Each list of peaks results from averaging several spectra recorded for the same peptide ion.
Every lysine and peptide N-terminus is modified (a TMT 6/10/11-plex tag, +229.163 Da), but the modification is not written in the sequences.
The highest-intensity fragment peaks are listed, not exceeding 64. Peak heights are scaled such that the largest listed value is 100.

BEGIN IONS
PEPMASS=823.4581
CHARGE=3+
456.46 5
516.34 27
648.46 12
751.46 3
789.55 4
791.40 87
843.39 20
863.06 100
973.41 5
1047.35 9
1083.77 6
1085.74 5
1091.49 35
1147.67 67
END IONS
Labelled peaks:
516.34,y4
843.39,y7
1085.74,y9
791.40,b5
863.06,b14++
1091.49,b18++
1147.67,b19++
Ranking:
#1 FDEGLPPILTALEVLDNNIR [0.60]

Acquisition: Source species: Zea mays. The fragmentation method was CID. Expect fragment mass errors of up to 0.5 m/z.